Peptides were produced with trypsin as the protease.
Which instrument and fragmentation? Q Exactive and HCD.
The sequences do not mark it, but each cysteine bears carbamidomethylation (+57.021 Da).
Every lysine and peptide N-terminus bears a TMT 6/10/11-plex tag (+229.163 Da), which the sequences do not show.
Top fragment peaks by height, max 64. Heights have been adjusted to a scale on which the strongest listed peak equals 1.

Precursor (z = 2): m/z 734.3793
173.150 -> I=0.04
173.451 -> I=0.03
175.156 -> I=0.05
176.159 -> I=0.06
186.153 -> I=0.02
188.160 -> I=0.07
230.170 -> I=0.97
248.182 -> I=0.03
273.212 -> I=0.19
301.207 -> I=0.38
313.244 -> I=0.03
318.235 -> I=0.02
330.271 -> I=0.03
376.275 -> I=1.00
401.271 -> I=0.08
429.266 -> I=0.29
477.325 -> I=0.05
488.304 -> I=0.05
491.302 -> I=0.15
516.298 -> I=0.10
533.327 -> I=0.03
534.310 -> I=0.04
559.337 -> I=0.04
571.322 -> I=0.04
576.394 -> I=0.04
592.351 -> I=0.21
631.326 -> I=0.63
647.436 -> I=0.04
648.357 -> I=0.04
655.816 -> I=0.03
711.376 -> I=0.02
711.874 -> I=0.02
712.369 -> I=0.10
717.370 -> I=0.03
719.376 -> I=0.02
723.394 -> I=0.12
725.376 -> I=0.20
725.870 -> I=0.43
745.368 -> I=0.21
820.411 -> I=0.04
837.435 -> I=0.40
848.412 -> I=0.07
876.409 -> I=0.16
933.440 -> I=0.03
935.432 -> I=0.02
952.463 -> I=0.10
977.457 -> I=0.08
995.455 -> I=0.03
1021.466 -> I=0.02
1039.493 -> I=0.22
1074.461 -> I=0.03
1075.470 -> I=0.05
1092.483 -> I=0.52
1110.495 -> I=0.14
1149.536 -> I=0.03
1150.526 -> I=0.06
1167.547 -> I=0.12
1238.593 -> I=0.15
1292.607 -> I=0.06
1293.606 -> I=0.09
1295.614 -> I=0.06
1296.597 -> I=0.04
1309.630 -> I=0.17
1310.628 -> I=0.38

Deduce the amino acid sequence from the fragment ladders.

A precursor at m/z 734.3793 with charge 2+ means a neutral mass of 1466.744 Da.

y fragments, read from the C-terminus, starting with one water and one proton (19.018):
y1 376.275: +357.257 = K(+229.16)
y2 491.302: +115.027 = D
y3 592.351: +101.049 = T
y4 723.394: +131.043 = M
y5 837.435: +114.041 = N
y6 952.463: +115.028 = D
y7 1039.493: +87.030 = S
y8 1167.547: +128.054 = Q
Delta (MH+ - last y): 300.20 = A with the terminal +229.16

b ions: N-terminus first, starting mass one proton (1.007):
b1 301.207: +300.200 = A with the terminal +229.16
b2 429.266: +128.059 = Q
b3 516.298: +87.032 = S
b4 631.326: +115.028 = D
b5 745.368: +114.042 = N
b6 876.409: +131.041 = M
b7 977.457: +101.048 = T
b8 1092.483: +115.026 = D
The whole peptide (MH+ - H2O) lies 357.26 above the last b ion, matching K(+229.16)

Peptide: AQSDNMTDK | calculated mass: 1466.744 Da.

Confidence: almost certain
Interpreted peaks:
y1: 376.275
cleaved tag: 230.170
b4: 631.326
b8: 1092.483
p-NH3^2: 725.870
y5: 837.435
b1: 301.207
b2: 429.266
y7: 1039.493
b5: 745.368
y3: 592.351
p-H2O^2: 725.376
a1: 273.212
b6: 876.409
y2: 491.302
y4: 723.394
y8: 1167.547
b3: 516.298
y6: 952.463
b7: 977.457
a2: 401.271
a6: 848.412
y8-NH3: 1150.526
a3: 488.304
y5-NH3: 820.411
a5: 717.370
y8-H2O: 1149.536
y6-NH3: 935.432